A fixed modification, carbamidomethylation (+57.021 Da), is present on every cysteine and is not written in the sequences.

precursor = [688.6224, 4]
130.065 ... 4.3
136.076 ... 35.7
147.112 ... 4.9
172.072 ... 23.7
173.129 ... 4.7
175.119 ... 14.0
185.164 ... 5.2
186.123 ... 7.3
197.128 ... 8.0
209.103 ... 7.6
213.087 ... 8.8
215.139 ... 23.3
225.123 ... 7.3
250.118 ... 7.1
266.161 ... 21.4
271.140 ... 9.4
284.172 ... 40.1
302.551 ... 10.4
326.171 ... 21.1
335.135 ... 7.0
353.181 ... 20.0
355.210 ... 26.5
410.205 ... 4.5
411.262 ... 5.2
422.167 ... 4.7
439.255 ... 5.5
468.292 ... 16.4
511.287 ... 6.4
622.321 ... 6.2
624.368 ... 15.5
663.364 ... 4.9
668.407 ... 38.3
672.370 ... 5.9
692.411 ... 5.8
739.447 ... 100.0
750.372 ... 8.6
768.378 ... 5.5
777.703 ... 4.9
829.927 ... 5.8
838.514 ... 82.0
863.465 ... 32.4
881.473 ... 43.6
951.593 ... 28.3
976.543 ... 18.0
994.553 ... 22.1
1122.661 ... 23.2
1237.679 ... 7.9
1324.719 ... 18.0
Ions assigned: Imm-Y = 136.076, y(1) = 147.112, int(GN) = 172.072, int(GK) = 186.123, int(AH) = 209.103, int(PD) = 213.087, a(2) = 215.139, b(2)-H2O = 225.123, y(2)-H2O = 266.161, int(VGN) = 271.140, y(2) = 284.172, int(PDL) = 326.171, int(GNY) = 335.135, b(3)-H2O = 353.181, y(3) = 355.210, b(4)-H2O = 410.205, int(GNYS) = 422.167, int(PDLI) = 439.255, y(4) = 468.292, y(6) = 668.407, y(7) = 739.447, b(7)-H2O = 750.372, b(7) = 768.378, y(16)^2 = 829.927, y(8) = 838.514, b(8)-H2O = 863.465, b(8) = 881.473, y(9) = 951.593, b(9)-H2O = 976.543, b(9) = 994.553, y(11) = 1122.661, y(12) = 1237.679, y(13) = 1324.719
Best hit: ELQGKPDLIVGNYSDGNIVASLLAHK
Estimated probability: 99%
PTMs: none; Formula: C122H199N33O39; Calculated monoisotopic mass: 2750.4603 Da; Protein match: Sucrose synthase (KK1_004072, A0A151SSH8); Protein positions: 401-426; Species: Cajanus cajan; Neutral mass: 2750.460 Da

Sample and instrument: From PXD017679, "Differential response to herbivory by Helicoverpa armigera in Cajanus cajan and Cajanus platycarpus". The analysed material came from Cajanus cajan. Conditions of this sample: material: leaf. Cleaved with trypsin. The spectra were recorded on Q Exactive HF.